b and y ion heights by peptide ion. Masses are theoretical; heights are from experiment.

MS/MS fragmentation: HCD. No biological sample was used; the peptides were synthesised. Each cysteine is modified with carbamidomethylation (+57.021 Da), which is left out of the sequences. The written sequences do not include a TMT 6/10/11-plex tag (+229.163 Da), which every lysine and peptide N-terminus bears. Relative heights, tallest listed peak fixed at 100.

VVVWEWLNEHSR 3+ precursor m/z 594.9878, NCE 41
175.119 [17] = y1
200.109 [3] = y3++
262.151 [12] = y2
321.651 [2] = y5++
329.239 [41] = b1
378.193 [2] = y6++
399.210 [25] = y3
428.307 [81] = b2
527.375 [100] = b3
528.253 [13] = y4
642.295 [48] = y5
713.455 [36] = b4
755.379 [36] = y6
842.497 [53] = b5
941.459 [20] = y7
1028.577 [3] = b6
1070.501 [7] = y8
1256.581 [1] = y9

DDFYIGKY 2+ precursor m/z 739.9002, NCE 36
182.081 [8] = y1
345.197 [29] = b1
460.224 [100] = b2
539.339 [15] = y2
596.361 [60] = y3
607.292 [51] = b3
649.363 [12] = b7++
709.445 [30] = y4
770.356 [70] = b4
872.508 [15] = y5
883.440 [27] = b5
940.461 [10] = b6
1019.576 [18] = y6
1134.603 [8] = y7

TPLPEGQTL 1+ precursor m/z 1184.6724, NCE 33
233.150 [6] = y2
331.218 [92] = b1
361.208 [2] = y3
418.230 [2] = y4
428.271 [5] = b2
541.355 [100] = b3
644.325 [68] = y6
757.409 [4] = y7
767.450 [13] = b5
824.472 [6] = b6
854.462 [13] = y8
952.530 [6] = b7
1053.578 [3] = b8